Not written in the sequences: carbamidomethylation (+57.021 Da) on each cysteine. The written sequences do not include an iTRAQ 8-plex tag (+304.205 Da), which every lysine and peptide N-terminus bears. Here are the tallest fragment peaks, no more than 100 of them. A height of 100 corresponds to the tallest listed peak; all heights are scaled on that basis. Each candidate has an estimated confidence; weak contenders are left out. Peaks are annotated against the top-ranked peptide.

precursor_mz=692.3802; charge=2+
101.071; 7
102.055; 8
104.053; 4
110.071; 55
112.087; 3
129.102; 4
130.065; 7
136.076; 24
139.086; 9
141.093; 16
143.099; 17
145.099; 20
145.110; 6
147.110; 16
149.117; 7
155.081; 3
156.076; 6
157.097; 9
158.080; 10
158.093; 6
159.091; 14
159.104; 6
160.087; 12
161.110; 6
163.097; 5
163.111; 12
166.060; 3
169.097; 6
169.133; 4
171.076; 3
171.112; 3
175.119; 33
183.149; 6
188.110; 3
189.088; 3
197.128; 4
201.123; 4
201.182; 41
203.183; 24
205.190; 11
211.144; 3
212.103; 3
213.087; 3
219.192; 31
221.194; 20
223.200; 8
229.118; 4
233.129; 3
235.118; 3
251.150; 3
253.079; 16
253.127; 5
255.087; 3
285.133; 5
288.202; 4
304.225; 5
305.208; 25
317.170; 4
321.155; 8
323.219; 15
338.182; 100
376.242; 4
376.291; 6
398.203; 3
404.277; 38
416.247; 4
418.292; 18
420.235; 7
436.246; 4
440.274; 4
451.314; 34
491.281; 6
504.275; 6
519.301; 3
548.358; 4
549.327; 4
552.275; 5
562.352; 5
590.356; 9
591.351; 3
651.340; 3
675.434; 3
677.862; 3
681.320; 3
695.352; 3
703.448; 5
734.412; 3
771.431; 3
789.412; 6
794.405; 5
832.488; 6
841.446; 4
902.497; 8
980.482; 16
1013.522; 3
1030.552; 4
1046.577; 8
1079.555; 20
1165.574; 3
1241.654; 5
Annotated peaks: 175.119 y1, 338.182 y2, 552.275 y4, 681.320 y5, 794.405 y6, 980.482 y7, 404.277 b1, 590.356 b2, 703.448 b3, 832.488 b4, 1046.577 b6, 158.093 y1-NH3, 321.155 y2-NH3, 376.291 a1, 102.055 imm. E, 112.087 imm. R-NH3, 136.076 imm. Y, 159.091 imm. W
Rank 1: VWLEVDYR
Confidence: high, 99%
Modifications: only the fixed ones
Elemental formula: C58[13C]7H98N15[15N]O17
Error: -3.1 ppm
Intensity explained: 30%
Bonds covered: 6 of 7
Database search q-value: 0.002
Source protein: beta-mannosidase (C7M84_000860, A0A3R7N8V9)
Species: Penaeus vannamei
Observed mass: 1382.746 Da
Peptide ends: one end was not made by the enzyme
Order not fixed by the main ion series: V5-D6

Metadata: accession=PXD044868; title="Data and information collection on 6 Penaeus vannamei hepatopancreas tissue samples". Sample organism: Penaeus vannamei. Sample conditions: material: hepatopancreas; treatment: white spot syndrome virus infection; time: 12 h post infection. Protease for the digest: trypsin. Instrument = Q Exactive HF.